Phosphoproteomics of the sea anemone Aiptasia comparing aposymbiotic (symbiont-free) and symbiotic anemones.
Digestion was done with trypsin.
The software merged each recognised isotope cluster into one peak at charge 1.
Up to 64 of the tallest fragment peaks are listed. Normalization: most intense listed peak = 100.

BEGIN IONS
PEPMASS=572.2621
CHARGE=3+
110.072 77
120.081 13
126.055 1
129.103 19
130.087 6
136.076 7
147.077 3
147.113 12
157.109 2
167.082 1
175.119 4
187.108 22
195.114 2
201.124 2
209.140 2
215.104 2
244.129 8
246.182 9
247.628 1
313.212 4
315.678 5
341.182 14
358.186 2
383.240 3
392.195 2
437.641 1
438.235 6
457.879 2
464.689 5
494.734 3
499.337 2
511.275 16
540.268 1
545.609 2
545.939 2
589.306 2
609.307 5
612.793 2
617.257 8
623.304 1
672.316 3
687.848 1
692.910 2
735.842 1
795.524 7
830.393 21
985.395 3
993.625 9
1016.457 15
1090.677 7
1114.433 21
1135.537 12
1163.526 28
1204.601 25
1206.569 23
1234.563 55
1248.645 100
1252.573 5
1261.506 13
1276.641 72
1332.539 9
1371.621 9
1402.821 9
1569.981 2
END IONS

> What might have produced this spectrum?
RRES[Phospho]FGDGEFAHVK - confident

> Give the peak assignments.
147.113: y(1)+ | 246.182: y(2)+ | 383.240: y(3)+ | 313.212: b(2)+ | 157.109: b(2)++ | 464.689: b(7)++ | 985.395: b(8)+ | 1114.433: b(9)+ | 1261.506: b(10)+ | 1332.539: b(11)+ | 129.103: y(1)-H2O+ | 130.087: y(1)-NH3+ | 511.275: b(4)-H3PO4+ | 358.186: b(6)-H3PO4++ | 830.393: b(7)-H3PO4+ | 1016.457: b(9)-H3PO4+ | 1163.526: b(10)-H3PO4+ | 1234.563: b(11)-H3PO4+ | 1371.621: b(12)-H3PO4+ | 110.072: immonium H | 120.081: immonium F

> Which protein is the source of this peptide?
C3H1-type domain-containing protein (A0A913WTR0), residues 170 to 183.